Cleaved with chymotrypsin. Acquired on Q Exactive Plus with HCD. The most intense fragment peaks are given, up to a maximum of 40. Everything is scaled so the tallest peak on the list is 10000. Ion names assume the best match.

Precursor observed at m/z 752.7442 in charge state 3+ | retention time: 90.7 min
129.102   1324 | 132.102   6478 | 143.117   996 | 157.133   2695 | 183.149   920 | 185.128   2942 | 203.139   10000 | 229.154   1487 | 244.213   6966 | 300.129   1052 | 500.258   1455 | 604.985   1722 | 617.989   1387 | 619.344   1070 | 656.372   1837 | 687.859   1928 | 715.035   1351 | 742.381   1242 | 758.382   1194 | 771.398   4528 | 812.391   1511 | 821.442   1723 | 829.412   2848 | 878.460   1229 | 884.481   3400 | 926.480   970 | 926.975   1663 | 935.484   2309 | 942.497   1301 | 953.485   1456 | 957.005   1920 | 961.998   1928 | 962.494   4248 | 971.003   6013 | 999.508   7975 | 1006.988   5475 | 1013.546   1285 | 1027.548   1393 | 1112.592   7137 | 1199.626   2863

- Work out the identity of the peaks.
  132.102  y1+
203.139  y2+
656.372  b6+
771.398  b7+
884.481  b8+
999.508  b9+
500.258  b9++
1112.592  b10+
1199.626  b11+
821.442  b15++
878.460  b16++
935.484  b18++
971.003  b19++
1027.548  b20++
185.128  y2-H2O+
926.480  b18-H2O++
926.975  b18-NH3++
961.998  b19-H2O++
962.494  b19-NH3++
143.117  a2+
300.129  internal NGGA

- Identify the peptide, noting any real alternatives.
  AVERSLDLDISKTNVNGGAIAL 0.99

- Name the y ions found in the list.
  y1 and y2.

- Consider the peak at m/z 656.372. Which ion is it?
  The peak at m/z 656.372 belongs to b6+, i.e. the first 6 residues (AVERSL), charge 1+.